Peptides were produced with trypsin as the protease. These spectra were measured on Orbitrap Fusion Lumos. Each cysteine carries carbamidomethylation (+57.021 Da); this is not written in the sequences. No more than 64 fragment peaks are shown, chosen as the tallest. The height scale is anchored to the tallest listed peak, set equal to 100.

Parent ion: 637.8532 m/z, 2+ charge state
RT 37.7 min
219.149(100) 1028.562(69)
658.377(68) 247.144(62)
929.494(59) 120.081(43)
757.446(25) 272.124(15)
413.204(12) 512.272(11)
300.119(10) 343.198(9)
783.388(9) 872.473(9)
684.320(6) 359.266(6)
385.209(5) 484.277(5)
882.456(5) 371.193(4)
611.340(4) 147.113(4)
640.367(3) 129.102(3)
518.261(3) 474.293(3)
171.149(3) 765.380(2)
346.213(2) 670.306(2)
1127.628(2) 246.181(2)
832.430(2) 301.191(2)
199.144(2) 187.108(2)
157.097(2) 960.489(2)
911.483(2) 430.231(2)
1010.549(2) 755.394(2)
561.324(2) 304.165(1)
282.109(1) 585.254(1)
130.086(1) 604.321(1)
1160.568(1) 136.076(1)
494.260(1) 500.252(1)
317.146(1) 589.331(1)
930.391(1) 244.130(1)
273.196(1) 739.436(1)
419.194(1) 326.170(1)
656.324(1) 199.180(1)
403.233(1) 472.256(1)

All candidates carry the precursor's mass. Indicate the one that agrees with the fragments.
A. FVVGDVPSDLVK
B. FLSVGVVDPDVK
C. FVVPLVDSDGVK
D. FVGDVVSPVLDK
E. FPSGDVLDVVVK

A

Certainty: 99%
Assigned peaks: [(147.113, "y1"), (246.181, "y2"), (359.266, "y3"), (474.293, "y4"), (561.324, "y5"), (658.377, "y6"), (757.446, "y7"), (872.473, "y8"), (929.494, "y9"), (1028.562, "y10"), (1127.628, "y11"), (247.144, "b2"), (346.213, "b3"), (403.233, "b4"), (518.261, "b5"), (129.102, "y1-H2O"), (130.086, "y1-NH3"), (640.367, "y6-H2O"), (739.436, "y7-H2O"), (911.483, "y9-H2O"), (1010.549, "y10-H2O"), (500.252, "b5-H2O"), (219.149, "a2"), (157.097, "int. VG"), (171.149, "int. VV-CO"), (199.144, "int. VV"), (272.124, "int. VGD"), (282.109, "int. PSD-H2O"), (300.119, "int. PSD"), (371.193, "int. VVGD"), (413.204, "int. PSDL"), (512.272, "int. PSDLV"), (120.081, "imm. F")]